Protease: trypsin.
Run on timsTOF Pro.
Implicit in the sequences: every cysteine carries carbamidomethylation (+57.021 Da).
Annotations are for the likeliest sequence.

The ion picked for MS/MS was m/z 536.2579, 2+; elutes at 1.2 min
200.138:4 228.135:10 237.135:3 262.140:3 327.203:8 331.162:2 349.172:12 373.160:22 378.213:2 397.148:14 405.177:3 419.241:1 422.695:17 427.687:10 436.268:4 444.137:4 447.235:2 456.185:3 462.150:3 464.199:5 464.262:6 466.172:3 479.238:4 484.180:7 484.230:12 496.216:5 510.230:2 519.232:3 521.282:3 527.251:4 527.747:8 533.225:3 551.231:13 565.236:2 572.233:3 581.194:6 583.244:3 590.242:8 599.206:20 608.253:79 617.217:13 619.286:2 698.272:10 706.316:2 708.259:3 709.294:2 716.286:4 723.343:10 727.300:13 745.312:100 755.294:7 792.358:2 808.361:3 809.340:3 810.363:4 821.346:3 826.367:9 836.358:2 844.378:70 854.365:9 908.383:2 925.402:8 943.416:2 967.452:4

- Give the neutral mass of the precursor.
  Neutral mass = 2 × (m/z − 1.00728) = 1070.501 Da.

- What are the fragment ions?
  262.140: y2, 349.172: y3, 464.199: y4, 551.231: y5, 608.253: y6, 745.312: y7, 373.160: y7^2, 844.378: y8, 422.695: y8^2, 479.238: y9^2, 228.135: b2, 327.203: b3, 464.262: b4, 521.282: b5, 723.343: b7, 925.402: b9, 331.162: y3-H2O, 533.225: y5-H2O, 590.242: y6-H2O, 727.300: y7-H2O, 826.367: y8-H2O, 447.235: b4-NH3, 706.316: b7-NH3, 792.358: b8-H2O, 908.383: b9-NH3, 200.138: a2, 436.268: a4, 527.251: prec-H2O^2, 527.747: prec-NH3^2, 237.135: int(VH), 397.148: int(HGSD)

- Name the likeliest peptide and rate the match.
  NIVHGSDSDK
Confidence: very high, 99%

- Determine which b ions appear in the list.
  b2, b3, b4, b5, b7 and b9.

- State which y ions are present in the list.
  y2, y3, y4, y5, y6, y7, y8 and y9.

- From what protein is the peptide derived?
  nucleoside-diphosphate kinase (EDS130_LOCUS83, A0A813MC95, Adineta ricciae), residues 426 to 435 (shared; other genes: 1).

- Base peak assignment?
  At m/z 745.312: y7, corresponding to the last 7 residues (HGSDSDK), charge 1+.